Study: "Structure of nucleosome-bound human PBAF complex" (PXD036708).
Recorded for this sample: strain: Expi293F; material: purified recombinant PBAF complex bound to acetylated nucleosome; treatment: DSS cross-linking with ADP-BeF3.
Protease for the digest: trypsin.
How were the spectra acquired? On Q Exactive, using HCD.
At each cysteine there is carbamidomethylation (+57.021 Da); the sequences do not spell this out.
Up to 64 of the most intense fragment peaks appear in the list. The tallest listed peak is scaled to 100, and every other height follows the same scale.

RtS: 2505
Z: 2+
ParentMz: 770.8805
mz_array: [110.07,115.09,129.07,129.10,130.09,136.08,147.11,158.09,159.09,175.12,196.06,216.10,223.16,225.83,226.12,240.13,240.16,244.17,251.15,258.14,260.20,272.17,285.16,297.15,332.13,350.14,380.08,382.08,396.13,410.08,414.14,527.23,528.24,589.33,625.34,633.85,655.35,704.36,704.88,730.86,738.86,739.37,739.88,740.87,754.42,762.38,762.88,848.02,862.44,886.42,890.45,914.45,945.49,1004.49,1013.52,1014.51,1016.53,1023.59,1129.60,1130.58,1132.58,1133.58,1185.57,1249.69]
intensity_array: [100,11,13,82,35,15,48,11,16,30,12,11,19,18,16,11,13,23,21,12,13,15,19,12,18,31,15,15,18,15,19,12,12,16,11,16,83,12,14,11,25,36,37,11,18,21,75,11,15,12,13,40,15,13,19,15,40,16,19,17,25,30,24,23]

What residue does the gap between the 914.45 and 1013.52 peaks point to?
Peak-to-peak difference 99.07; matches valine (V), residue mass 99.07.

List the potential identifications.
LGNAGDVCVPQASPR - confident, 99%

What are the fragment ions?
158.09: y1-17
175.12: y1
272.17: y2
285.16: b3
297.15: int. PQA
528.24: b6
655.35: y6
754.42: y7
886.42: b9
914.45: y8
1013.52: y9
1185.57: y11

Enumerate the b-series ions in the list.
b3, b6 and b9.

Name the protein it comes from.
Coiled-coil domain-containing protein 8 (CCDC8, Q9H0W5), residues 249 to 263.

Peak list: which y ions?
y1, y2, y6, y7, y8, y9 and y11.